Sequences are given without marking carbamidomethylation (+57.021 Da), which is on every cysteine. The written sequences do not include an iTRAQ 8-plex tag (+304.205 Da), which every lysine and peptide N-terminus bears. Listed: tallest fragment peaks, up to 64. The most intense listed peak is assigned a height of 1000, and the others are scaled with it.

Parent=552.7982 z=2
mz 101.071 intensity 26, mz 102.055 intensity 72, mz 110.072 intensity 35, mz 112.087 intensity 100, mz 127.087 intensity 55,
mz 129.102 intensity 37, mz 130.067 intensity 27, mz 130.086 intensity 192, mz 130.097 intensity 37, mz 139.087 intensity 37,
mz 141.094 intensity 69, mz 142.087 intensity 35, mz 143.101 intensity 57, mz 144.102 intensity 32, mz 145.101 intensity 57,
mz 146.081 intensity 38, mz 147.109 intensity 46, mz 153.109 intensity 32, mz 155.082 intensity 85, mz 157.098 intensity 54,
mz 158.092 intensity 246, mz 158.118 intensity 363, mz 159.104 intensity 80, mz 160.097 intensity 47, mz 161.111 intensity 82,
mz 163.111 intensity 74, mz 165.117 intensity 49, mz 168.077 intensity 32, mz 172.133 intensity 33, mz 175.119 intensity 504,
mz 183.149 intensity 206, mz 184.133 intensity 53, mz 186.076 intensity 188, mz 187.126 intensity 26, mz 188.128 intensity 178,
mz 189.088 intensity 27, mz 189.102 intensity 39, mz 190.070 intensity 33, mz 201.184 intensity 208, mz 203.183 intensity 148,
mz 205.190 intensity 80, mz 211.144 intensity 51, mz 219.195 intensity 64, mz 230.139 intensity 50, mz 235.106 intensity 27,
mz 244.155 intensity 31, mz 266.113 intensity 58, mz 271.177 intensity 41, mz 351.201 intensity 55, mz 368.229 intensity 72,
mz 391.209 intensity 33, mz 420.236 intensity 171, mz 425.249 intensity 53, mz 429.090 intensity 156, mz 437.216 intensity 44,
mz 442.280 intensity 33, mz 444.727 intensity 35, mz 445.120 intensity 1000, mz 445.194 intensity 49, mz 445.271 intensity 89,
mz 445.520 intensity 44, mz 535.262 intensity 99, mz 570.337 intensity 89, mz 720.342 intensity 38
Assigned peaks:
  175.119 y1 +R
  442.280 y4 +GPI
  570.337 y5 +Q
  420.236 b1 +D
  535.262 b2 +D
  720.342 b4 +QG
  158.092 y1-NH3
  271.177 y2-NH3
  368.229 y3-NH3
  425.249 y4-NH3
  101.071 immonium Q
  112.087 immonium R-NH3
Shortlist: {"DDQGPIR": 0.99}
Mods: only the fixed ones | Calculated monoisotopic mass: 1103.5878 Da | Backbone bonds with an ion: 5 of 6 | Neutral mass: 1103.582 Da | Residues whose order the peaks leave open: P5-I6

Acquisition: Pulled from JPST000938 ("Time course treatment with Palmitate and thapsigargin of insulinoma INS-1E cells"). Organism: Rattus rattus. Conditions of this sample: material: INS-1E insulinoma cells; strain: INS-1E. The proteins had been digested by trypsin. The measurements used LTQ Orbitrap Velos as the mass spectrometer and HCD for fragmentation.